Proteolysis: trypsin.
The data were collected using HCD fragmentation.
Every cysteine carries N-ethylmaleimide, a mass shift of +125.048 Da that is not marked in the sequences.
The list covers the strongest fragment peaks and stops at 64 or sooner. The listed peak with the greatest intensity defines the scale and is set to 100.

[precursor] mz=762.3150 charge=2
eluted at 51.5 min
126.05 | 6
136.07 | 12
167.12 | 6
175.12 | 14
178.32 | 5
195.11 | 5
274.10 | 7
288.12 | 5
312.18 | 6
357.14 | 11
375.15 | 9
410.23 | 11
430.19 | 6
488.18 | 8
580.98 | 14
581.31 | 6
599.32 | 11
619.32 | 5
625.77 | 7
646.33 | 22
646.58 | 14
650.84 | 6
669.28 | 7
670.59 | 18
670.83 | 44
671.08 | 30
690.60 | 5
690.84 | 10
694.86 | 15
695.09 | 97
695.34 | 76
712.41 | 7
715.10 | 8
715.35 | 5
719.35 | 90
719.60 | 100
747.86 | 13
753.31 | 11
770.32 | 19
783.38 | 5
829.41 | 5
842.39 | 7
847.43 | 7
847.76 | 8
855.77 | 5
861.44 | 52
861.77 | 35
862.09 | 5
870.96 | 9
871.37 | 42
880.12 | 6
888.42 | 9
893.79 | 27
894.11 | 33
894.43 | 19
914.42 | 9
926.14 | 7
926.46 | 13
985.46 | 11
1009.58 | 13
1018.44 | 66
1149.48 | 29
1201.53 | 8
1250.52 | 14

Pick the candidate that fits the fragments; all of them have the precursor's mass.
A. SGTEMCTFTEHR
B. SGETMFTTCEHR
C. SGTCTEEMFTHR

B fits best.

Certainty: 0.99
Fragment matches: 175.12 (y1); 274.10 (b3); 288.12 (int GET); 312.18 (y2); 357.14 (b4-H2O); 375.15 (b4); 488.18 (b5-H2O); 625.77 (y9++); 669.28 (y4); 753.31 (prec-H2O++); 770.32 (y5); 871.37 (y6); 1018.44 (y7); 1149.48 (y8); 1250.52 (y9)